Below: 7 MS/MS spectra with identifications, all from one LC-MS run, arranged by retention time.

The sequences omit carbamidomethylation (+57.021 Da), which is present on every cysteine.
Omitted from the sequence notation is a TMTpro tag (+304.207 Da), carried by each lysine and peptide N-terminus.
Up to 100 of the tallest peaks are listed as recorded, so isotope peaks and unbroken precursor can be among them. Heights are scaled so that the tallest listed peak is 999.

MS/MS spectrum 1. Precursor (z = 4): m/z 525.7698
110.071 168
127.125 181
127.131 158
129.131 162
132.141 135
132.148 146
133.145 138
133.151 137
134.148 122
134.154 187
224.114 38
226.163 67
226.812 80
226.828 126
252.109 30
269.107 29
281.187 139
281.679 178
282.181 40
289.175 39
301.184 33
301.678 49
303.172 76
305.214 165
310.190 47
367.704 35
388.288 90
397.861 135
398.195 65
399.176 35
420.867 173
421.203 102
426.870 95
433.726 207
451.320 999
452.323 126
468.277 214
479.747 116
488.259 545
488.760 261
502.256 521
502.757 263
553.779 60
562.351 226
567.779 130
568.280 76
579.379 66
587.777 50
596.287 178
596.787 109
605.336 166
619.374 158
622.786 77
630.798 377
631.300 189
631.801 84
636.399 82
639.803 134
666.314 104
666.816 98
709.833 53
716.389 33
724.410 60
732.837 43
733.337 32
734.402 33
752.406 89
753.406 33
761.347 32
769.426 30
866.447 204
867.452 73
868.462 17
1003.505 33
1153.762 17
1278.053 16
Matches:
  YHFNHMGSAN(+0.98)GQK (confidence 90%)
PTMs: deamidation on N10; Molecular formula: C80[13C]14H140N22[15N]4O26S; Theoretical neutral mass: 2099.0504 Da; Precursor mass error: -0.1 ppm; Cleavages seen: 11 of 12; Measured neutral mass: 2099.050 Da
Peak identities: 451.320 y(1), 226.163 y(1)++, 579.379 y(2), 636.399 y(3), 468.277 b(1), 605.336 b(2), 303.172 b(2)++, 752.406 b(3), 866.447 b(4), 433.726 b(4)++, 1003.505 b(5), 502.256 b(5)++, 567.779 b(6)++, 596.287 b(7)++, 397.861 b(7)+++, 639.803 b(8)++, 426.870 b(8)+++, 732.837 b(10)++, 761.347 b(11)++, 562.351 y(2)-NH3, 281.679 y(2)-NH3++, 619.374 y(3)-NH3, 310.190 y(3)-NH3++, 367.704 b(3)-H2O++, 587.777 b(7)-NH3++, 630.798 b(8)-H2O++, 666.314 b(9)-H2O++, 724.410 a(3), 224.114 int. NH-CO, 252.109 int. NH, 269.107 int. HM, 399.176 int. HFN, 110.071 imm H, 305.214 tag ion, 127.125 reporter ion, 127.131 reporter ion, 129.131 reporter ion, 132.141 reporter ion, 132.148 reporter ion, 133.145 reporter ion, 133.151 reporter ion, 134.148 reporter ion, 134.154 reporter ion, 282.181 y(2)-NH3++ isotope, 398.195 b(7)+++ isotope, 452.323 y(1) isotope, 502.757 b(5)++ isotope, 568.280 b(6)++ isotope, 596.787 b(7)++ isotope, 631.300 b(8)-H2O++ isotope, 631.801 b(8)-H2O++ 2nd isotope, 666.816 b(9)-H2O++ isotope, 733.337 b(10)++ isotope, 753.406 b(3) isotope, 867.452 b(4) isotope, 868.462 b(4) 2nd isotope

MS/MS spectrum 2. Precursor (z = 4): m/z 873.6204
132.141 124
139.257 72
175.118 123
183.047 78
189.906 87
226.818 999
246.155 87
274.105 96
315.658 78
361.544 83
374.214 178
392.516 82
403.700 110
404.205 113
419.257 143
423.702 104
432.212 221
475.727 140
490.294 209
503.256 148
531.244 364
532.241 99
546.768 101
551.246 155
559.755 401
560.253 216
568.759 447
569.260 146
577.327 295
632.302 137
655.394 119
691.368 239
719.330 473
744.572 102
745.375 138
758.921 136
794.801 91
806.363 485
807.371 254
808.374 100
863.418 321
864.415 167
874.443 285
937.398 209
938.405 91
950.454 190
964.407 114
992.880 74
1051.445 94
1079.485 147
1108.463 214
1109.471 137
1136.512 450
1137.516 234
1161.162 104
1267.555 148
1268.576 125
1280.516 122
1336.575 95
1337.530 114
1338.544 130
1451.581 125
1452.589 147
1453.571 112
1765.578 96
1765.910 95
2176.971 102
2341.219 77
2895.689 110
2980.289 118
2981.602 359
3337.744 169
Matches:
  NASNDGSEGMLGAGTGMDANGGN(+0.98)GNMSSEEQAR (confidence 90%)
PTMs: deamidation on N23; Molecular formula: C127[13C]7H216N42[15N]2O59S3; Theoretical neutral mass: 3490.4592 Da; Precursor mass error: -1.9 ppm; Cleavages seen: 22 of 32; Measured neutral mass: 3490.452 Da
Peak identities: 175.118 y(1), 246.155 y(2), 374.214 y(3), 503.256 y(4), 632.302 y(5), 719.330 y(6), 806.363 y(7), 937.398 y(8), 1051.445 y(9), 1108.463 y(10), 1280.516 y(12), 1337.530 y(13), 1451.581 y(14), 419.257 b(1), 490.294 b(2), 577.327 b(3), 691.368 b(4), 863.418 b(6), 950.454 b(7), 1079.485 b(8), 1136.512 b(9), 1267.555 b(10), 274.105 int. GSE, 132.141 reporter ion, 807.371 y(7) isotope, 808.374 y(7) 2nd isotope, 864.415 b(6) isotope, 938.405 y(8) isotope, 1109.471 y(10) isotope, 1137.516 b(9) isotope, 1338.544 y(13) isotope, 1452.589 y(14) isotope

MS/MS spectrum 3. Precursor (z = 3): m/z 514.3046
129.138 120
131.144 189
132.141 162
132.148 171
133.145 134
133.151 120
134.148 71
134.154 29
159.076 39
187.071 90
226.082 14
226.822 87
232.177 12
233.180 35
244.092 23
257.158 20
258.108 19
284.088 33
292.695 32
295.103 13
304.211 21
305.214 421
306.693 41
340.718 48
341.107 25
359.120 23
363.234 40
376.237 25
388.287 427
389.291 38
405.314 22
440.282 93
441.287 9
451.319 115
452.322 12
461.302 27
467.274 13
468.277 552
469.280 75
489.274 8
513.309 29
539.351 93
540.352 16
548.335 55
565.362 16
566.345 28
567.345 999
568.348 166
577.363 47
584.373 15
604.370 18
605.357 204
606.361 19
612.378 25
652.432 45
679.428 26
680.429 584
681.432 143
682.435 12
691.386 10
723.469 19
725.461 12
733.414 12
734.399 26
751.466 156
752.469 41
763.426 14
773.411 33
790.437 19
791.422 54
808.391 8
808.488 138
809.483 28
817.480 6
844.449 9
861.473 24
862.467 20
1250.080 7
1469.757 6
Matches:
  YVLAGE(-18.01)GNK (confidence 90%)
PTMs: dehydration on E6; Molecular formula: C58[13C]14H115N13[15N]4O19; Theoretical neutral mass: 1539.8906 Da; Precursor mass error: +0.9 ppm; Cleavages seen: 7 of 8; Measured neutral mass: 1539.892 Da
Peak identities: 451.319 y(1), 565.362 y(2), 733.414 y(4), 790.437 y(5), 861.473 y(6), 468.277 b(1), 567.345 b(2), 680.429 b(3), 751.466 b(4), 808.488 b(5), 548.335 y(2)-NH3, 604.370 y(3)-H2O, 605.357 y(3)-NH3, 773.411 y(5)-NH3, 844.449 y(6)-NH3, 440.282 a(1), 539.351 a(2), 652.432 a(3), 723.469 a(4), 226.082 int. GE(-18.01)G, 305.214 tag ion, 129.138 reporter ion, 131.144 reporter ion, 132.141 reporter ion, 132.148 reporter ion, 133.145 reporter ion, 133.151 reporter ion, 134.148 reporter ion, 134.154 reporter ion, 441.287 a(1) isotope, 452.322 y(1) isotope, 469.280 b(1) isotope, 540.352 a(2) isotope, 568.348 b(2) isotope, 606.361 y(3)-NH3 isotope, 681.432 b(3) isotope, 682.435 b(3) 2nd isotope, 752.469 b(4) isotope

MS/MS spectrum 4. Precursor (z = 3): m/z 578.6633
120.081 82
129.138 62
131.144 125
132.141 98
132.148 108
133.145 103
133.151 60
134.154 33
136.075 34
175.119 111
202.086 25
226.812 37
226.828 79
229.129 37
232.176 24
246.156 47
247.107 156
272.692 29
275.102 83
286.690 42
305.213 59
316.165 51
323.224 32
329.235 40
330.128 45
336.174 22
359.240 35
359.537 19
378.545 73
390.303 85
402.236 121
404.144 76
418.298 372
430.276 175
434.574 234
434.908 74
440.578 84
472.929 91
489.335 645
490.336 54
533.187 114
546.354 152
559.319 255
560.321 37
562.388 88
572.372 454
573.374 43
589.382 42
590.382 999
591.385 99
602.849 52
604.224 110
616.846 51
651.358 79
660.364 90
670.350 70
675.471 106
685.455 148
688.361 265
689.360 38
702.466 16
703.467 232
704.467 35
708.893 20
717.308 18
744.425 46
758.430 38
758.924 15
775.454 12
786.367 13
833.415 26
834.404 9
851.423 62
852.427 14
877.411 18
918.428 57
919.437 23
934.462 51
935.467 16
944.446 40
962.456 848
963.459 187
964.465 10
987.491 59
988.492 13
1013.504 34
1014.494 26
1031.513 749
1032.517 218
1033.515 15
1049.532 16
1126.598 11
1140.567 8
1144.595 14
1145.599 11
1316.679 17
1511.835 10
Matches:
  LATLPT(-18.01)YEEAIAR (confidence 90%)
PTMs: dehydration on T6; Molecular formula: C73[13C]7H129N17[15N]2O23; Theoretical neutral mass: 1732.9684 Da; Precursor mass error: -0.2 ppm; Cleavages seen: 12 of 12; Measured neutral mass: 1732.968 Da
Peak identities: 175.119 y(1), 246.156 y(2), 359.240 y(3), 430.276 y(4), 559.319 y(5), 688.361 y(6), 851.423 y(7), 934.462 y(8), 1031.513 y(9), 1144.595 y(10), 1316.679 y(12), 418.298 b(1), 489.335 b(2), 590.382 b(3), 703.467 b(4), 229.129 y(2)-NH3, 670.350 y(6)-H2O, 336.174 y(6)-NH3++, 833.415 y(7)-H2O, 834.404 y(7)-NH3, 1013.504 y(9)-H2O, 1014.494 y(9)-NH3, 572.372 b(3)-H2O, 685.455 b(4)-H2O, 390.303 a(1), 562.388 a(3), 675.471 a(4), 247.107 int. T(-18.01)Y, 330.128 int. EEA, 136.075 imm Y, 305.213 tag ion, 129.138 reporter ion, 131.144 reporter ion, 132.141 reporter ion, 132.148 reporter ion, 133.145 reporter ion, 133.151 reporter ion, 134.154 reporter ion, 490.336 b(2) isotope, 560.321 y(5) isotope, 573.374 b(3)-H2O isotope, 591.385 b(3) isotope, 689.360 y(6) isotope, 704.467 b(4) isotope, 852.427 y(7) isotope, 935.467 y(8) isotope, 1032.517 y(9) isotope, 1033.515 y(9) 2nd isotope, 1145.599 y(10) isotope

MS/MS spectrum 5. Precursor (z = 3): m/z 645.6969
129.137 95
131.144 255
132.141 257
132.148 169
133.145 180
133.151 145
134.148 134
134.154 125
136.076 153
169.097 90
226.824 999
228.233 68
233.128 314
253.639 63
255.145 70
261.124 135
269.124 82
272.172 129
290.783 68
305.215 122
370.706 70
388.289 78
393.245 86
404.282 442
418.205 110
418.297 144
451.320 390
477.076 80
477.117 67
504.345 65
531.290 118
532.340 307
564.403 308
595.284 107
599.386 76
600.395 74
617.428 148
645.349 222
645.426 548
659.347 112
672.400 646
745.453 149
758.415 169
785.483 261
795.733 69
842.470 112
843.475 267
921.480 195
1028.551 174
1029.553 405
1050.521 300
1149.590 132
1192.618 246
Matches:
  VPGNLVEYVQIQDR at M+1 (confidence 99%)
PTMs: only the fixed ones; Molecular formula: C80[13C]7H141N21[15N]2O26; Theoretical neutral mass: 1933.0594 Da; Cleavages seen: 9 of 13; Measured neutral mass: 1934.069 Da (M+1 peak)
Peak identities: 418.205 y(3), 531.290 y(4), 659.347 y(5), 758.415 y(6), 921.480 y(7), 1050.521 y(8), 1149.590 y(9), 404.282 b(1), 672.400 b(4), 785.483 b(5), 370.706 y(6)-H2O++, 269.124 int. PGN, 136.076 imm Y, 305.215 tag ion, 129.137 reporter ion, 131.144 reporter ion, 132.141 reporter ion, 132.148 reporter ion, 133.145 reporter ion, 133.151 reporter ion, 134.148 reporter ion, 134.154 reporter ion

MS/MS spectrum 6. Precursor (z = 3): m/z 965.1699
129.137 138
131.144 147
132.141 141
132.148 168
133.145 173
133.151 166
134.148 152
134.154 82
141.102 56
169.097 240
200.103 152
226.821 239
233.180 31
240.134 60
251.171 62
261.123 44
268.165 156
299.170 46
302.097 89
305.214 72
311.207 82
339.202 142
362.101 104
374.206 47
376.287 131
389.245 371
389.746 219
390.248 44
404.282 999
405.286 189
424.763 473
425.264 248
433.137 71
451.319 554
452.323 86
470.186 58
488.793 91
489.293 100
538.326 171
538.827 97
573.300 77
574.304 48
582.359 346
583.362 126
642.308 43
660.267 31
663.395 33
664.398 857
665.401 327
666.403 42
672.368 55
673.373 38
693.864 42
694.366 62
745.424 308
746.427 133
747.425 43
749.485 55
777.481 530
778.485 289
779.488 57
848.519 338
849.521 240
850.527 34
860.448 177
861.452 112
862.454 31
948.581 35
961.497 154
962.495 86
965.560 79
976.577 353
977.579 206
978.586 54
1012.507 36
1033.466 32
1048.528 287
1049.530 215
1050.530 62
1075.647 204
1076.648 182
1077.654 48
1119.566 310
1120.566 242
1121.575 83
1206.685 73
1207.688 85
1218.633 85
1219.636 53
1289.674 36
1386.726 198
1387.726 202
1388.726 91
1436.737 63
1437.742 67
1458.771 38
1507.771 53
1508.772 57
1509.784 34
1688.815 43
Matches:
  VPYIAQVMN(+0.98)DAPAVASTDYMK (confidence 98%)
PTMs: deamidation on N9; Molecular formula: C117[13C]14H207N25[15N]4O39S2; Theoretical neutral mass: 2892.4898 Da; Precursor mass error: -0.7 ppm; Cleavages seen: 18 of 20; Measured neutral mass: 2892.488 Da
Peak identities: 451.319 y(1), 582.359 y(2), 745.424 y(3), 860.448 y(4), 961.497 y(5), 1048.528 y(6), 1119.566 y(7), 1218.633 y(8), 1289.674 y(9), 1386.726 y(10), 693.864 y(10)++, 404.282 b(1), 664.398 b(3), 777.481 b(4), 848.519 b(5), 976.577 b(6), 1075.647 b(7), 1206.685 b(8), 1436.737 b(10), 1507.771 b(11), 376.287 a(1), 749.485 a(4), 948.581 a(6), 141.102 int. AP-CO, 169.097 int. AP, 200.103 int. AQ, 240.134 int. APA, 261.123 int. PY, 268.165 int. PAV, 299.170 int. AQV, 302.097 int. N(+0.98)DA, 339.202 int. APAV, 362.101 int. MN(+0.98)D, 374.206 int. PYI, 433.137 int. MN(+0.98)DA, 573.300 int. PYIAQ, 672.368 int. PYIAQV, 305.214 tag ion, 129.137 reporter ion, 131.144 reporter ion, 132.141 reporter ion, 132.148 reporter ion, 133.145 reporter ion, 133.151 reporter ion, 134.148 reporter ion, 134.154 reporter ion, 405.286 b(1) isotope, 452.323 y(1) isotope, 574.304 int. PYIAQ isotope, 583.362 y(2) isotope, 665.401 b(3) isotope, 666.403 b(3) 2nd isotope, 673.373 int. PYIAQV isotope, 694.366 y(10)++ isotope, 746.427 y(3) isotope, 747.425 y(3) 2nd isotope, 778.485 b(4) isotope, 779.488 b(4) 2nd isotope, 849.521 b(5) isotope, 850.527 b(5) 2nd isotope, 861.452 y(4) isotope, 862.454 y(4) 2nd isotope, 962.495 y(5) isotope, 977.579 b(6) isotope, 978.586 b(6) 2nd isotope, 1049.530 y(6) isotope, 1050.530 y(6) 2nd isotope, 1076.648 b(7) isotope, 1077.654 b(7) 2nd isotope, 1120.566 y(7) isotope, 1121.575 y(7) 2nd isotope, 1207.688 b(8) isotope, 1219.636 y(8) isotope, 1387.726 y(10) isotope, 1388.726 y(10) 2nd isotope, 1437.742 b(10) isotope, 1508.772 b(11) isotope, 1509.784 b(11) 2nd isotope

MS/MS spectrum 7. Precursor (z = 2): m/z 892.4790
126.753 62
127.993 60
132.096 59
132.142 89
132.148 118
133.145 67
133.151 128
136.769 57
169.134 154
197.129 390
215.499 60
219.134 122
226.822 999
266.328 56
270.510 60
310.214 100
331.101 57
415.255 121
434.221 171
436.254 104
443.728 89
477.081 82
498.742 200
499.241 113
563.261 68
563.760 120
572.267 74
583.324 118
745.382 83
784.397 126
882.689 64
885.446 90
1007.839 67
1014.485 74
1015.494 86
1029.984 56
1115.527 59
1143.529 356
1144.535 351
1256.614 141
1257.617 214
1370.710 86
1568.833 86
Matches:
  MFSNTEELLPVIS (confidence 99%)
PTMs: only the fixed ones; Molecular formula: C74[13C]7H131N15[15N]2O25S; Theoretical neutral mass: 1782.9398 Da; Precursor mass error: +2.0 ppm; Cleavages seen: 9 of 12; Measured neutral mass: 1782.943 Da; Specificity: one end was not made by the enzyme
Peak identities: 219.134 y(2), 415.255 y(4), 436.254 b(1), 583.324 b(2), 784.397 b(4), 885.446 b(5), 1014.485 b(6), 1143.529 b(7), 1256.614 b(8), 310.214 int. LPV, 132.142 reporter ion, 132.148 reporter ion, 133.145 reporter ion, 133.151 reporter ion, 1015.494 b(6) isotope, 1144.535 b(7) isotope, 1257.617 b(8) isotope

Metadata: The protease here was trypsin. Mass spectrometer used: Orbitrap Fusion Lumos.